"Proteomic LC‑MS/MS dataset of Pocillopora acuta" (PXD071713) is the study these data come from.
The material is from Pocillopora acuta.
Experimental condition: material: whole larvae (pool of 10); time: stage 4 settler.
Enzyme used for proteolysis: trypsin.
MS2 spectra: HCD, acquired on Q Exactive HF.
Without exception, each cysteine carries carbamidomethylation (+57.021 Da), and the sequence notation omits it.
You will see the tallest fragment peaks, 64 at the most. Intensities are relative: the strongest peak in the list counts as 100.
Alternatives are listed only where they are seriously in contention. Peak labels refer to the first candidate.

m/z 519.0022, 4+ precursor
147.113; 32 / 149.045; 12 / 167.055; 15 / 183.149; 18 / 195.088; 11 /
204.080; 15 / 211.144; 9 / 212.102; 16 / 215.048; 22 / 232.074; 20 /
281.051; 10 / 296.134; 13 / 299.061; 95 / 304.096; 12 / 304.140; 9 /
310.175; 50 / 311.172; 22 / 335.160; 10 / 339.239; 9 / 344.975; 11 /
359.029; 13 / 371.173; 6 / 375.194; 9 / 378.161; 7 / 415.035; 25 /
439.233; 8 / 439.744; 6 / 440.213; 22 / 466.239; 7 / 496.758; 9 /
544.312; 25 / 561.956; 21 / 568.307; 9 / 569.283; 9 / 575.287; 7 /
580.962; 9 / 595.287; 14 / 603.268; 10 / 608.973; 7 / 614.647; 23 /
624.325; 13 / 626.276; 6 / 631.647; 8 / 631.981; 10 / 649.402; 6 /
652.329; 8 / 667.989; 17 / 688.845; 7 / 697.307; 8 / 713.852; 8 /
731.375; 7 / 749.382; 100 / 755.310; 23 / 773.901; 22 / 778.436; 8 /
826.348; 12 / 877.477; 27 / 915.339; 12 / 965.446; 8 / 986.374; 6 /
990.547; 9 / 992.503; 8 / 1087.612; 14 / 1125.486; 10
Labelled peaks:
- 147.11: y(1) +K
- 310.18: y(2) +Y
- 652.33: y(5) +NVE
- 749.38: y(6) +P
- 375.19: y(6)++
- 877.48: y(7) +K
- 1087.61: y(9) +PL
- 544.31: y(9)++
- 624.33: y(10)++ +C
- 688.85: y(11)++ +E
- 773.90: y(13)++ +GL
- 561.96: y(14)+++ +H
- 580.96: y(15)+++ +G
- 614.65: y(16)+++ +T
- 667.99: y(17)+++ +C
- 232.07: b(2) +AC
- 697.31: b(7)
- 826.35: b(8) +E
- 986.37: b(9) +C
- 731.38: y(6)-H2O
- 204.08: a(2)
- 183.15: int(PL-CO)
- 195.09: int(GH)
- 211.14: int(PL)
- 212.10: int(PN)
- 296.13: int(TGH)
- 311.17: int(PNV)
- 339.24: int(PLK)
- 371.17: int(CPL)
- 440.21: int(PNVE)
- 649.40: int(PLKPNV)
Proposed sequence: ACTGHGLECPLKPNVEYK
Certainty: confident, 99%
PTMs: only the fixed ones
Formula: C89H141N25O28S2
Intensity explained: 57%
Neutral mass: 2071.980 Da